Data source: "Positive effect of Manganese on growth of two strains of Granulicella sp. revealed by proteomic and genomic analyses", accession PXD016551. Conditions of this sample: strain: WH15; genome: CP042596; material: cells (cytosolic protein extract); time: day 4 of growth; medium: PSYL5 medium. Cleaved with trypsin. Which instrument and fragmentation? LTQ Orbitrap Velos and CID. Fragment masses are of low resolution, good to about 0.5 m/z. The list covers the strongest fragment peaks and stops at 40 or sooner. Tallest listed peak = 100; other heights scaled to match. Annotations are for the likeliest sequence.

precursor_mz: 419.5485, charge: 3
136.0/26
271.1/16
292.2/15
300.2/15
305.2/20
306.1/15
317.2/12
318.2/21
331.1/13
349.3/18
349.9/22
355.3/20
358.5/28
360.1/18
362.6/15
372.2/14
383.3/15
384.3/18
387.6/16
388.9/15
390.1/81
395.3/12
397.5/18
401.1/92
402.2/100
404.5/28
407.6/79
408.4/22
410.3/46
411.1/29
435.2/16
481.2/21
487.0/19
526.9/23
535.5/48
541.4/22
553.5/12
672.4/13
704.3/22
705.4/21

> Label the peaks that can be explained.
390.1 y4
358.5 y6^2 +YY
535.5 y9^2 +LIQ
300.2 b3 +ADL
541.4 b5 +IQ
271.1 b5^2
704.3 b6 +Y
372.2 y4-H2O
395.3 b4-H2O
136.0 immonium Y

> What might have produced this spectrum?
ADLIQYYGTGR (near certain)

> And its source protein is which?
Small ribosomal subunit protein uS9 (rpsI, A0A7W8E2R7, Granulicella aggregans), residues 2 to 12.

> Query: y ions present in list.
y4, y6 and y9.

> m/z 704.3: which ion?
Ion b6 is the peak at m/z 704.3: the first 6 residues (ADLIQY), charge 1+.

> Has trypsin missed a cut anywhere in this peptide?
No missed cleavages.